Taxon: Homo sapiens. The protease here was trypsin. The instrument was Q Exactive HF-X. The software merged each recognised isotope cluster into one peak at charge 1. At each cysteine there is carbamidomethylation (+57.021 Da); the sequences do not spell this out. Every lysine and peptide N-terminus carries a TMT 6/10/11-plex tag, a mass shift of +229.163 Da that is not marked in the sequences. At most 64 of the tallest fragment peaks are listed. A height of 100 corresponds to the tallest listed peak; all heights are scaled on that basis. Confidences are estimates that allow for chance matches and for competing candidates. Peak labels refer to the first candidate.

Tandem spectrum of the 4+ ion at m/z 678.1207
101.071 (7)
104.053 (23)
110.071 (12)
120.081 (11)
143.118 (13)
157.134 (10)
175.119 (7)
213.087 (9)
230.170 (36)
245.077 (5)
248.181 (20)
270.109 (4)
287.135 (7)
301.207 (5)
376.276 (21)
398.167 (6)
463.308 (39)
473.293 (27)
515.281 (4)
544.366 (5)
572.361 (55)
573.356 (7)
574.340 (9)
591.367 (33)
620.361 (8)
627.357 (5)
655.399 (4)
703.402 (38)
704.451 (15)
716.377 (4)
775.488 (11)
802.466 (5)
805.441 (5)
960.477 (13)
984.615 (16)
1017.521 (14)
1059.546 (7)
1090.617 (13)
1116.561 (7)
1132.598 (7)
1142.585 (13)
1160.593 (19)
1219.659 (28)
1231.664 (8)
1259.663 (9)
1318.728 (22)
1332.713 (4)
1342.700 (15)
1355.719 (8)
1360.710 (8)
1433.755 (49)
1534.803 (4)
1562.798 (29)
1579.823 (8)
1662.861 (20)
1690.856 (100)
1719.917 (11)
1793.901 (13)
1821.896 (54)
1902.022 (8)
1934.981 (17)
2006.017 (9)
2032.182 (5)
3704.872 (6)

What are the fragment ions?
mz,ion
101.071,imm Q
104.053,imm M
230.170,whole tag
245.077,internal DE
376.276,y1
463.308,y2
515.281,b3
573.356,y3-H2O
574.340,y8++
591.367,y3
704.451,y4
775.488,y5
1090.617,b6
1219.659,b7
1318.728,b8
1433.755,b9
1534.803,a10
1562.798,b10
1662.861,a11
1690.856,b11
1793.901,a12
1821.896,b12
1934.981,b13
2006.017,b14

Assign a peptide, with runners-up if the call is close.
* GPMSMKEVDEQMLAIQSK (99%)